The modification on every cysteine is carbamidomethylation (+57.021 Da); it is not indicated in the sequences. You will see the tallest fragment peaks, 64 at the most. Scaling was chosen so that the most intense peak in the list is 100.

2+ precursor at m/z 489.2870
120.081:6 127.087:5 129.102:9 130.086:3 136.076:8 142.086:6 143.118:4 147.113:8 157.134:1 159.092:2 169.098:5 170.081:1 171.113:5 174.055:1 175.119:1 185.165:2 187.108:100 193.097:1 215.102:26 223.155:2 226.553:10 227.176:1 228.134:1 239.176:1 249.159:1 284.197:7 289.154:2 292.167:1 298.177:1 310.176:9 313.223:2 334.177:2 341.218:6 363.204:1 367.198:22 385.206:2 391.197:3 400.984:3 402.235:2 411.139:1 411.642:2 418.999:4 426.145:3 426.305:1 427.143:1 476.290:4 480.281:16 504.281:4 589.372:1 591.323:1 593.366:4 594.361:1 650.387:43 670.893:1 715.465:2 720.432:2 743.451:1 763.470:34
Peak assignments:
m/z 129.10: y1-H2O+
m/z 130.09: y1-NH3+
m/z 136.08: imm(Y)
m/z 143.12: int(IG-CO)
m/z 147.11: y1+
m/z 171.11: int(IG)
m/z 187.11: a2+
m/z 215.10: b2+
m/z 227.18: int(II)
m/z 284.20: int(IGI)
m/z 292.17: y2-H2O+
m/z 310.18: y2+
m/z 334.18: int(IGY)
m/z 341.22: int(GIIG)
m/z 367.20: y3+
m/z 385.21: b4+
m/z 480.28: y4+
m/z 593.37: y5+
m/z 650.39: y6+
m/z 763.47: y7+
Hits:
1) DVIGIIGYK - 99%
Molecular formula: C46H76N10O13
Monoisotopic mass: 976.5593 Da
Error: +0.1 ppm
Intensity explained: 78%
Organism: Fervidobacterium changbaicum
Measured neutral mass: 976.559 Da

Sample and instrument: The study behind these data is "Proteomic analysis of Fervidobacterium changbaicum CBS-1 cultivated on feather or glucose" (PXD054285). organism=Fervidobacterium changbaicum. Comparative shotgun proteomics of the thermophilic bacterium Fervidobacterium changbaicum CBS-1 grown anaerobically on chicken feather or glucose as sole carbon source. Cellular proteome and exoproteome were analysed to find enzymes involved in feather keratin degradation. Recorded for this sample: strain: CBS-1; genome: CP026721. Protein digestion was performed with trypsin. Note that the instrument was Orbitrap Exploris 480.